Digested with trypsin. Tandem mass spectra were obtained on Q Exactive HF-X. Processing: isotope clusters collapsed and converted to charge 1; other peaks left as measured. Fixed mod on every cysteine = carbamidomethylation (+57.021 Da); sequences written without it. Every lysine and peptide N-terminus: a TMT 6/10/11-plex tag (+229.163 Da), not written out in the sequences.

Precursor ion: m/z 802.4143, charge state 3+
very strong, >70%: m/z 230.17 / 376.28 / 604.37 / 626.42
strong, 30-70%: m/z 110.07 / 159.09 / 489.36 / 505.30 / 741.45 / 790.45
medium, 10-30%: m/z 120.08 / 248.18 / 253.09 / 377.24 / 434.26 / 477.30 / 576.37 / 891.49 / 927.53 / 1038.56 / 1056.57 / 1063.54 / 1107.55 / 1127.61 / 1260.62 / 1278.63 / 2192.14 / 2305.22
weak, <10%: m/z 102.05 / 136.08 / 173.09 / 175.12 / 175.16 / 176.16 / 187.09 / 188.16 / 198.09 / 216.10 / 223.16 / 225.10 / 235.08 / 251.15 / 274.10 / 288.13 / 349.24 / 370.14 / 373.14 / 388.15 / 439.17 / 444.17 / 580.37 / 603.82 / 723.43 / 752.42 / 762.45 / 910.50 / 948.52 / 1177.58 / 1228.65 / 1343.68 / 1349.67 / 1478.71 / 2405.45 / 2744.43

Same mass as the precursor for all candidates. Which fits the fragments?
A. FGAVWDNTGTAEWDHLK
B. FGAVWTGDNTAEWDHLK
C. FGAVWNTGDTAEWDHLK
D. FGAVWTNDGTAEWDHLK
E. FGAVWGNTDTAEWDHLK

Option B. b and y ions with a match: 17 for A, 20 for B, 18 for C, 18 for D and 18 for E.

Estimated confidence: 99%
Peak annotations:
y1	376.28
y2	489.36
y3	626.42
y4	741.45
y5	927.53
y6	1056.57
y7	1127.61
y8	1228.65
b1	377.24
b2	434.26
b3	505.30
b4	604.37
b5	790.45
b6	891.49
b7	948.52
b8	1063.54
b9	1177.58
b10	1278.63
b11	1349.67
b12	1478.71
y4-H2O	723.43
y5-NH3	910.50
y6-H2O	1038.56
b10-H2O	1260.62
a1	349.24
a3	477.30
a4	576.37
a5	762.45
int. TA	173.09
int. NT-H2O	198.09
int. NT	216.10
int. HL-CO	223.16
int. DH-CO	225.10
int. HL	251.15
int. DH	253.09
int. TGD	274.10
int. WT	288.13
int. TGDN	388.15
int. WDH	439.17
imm E	102.05
imm H	110.07
imm F	120.08
imm W	159.09
intact tag	230.17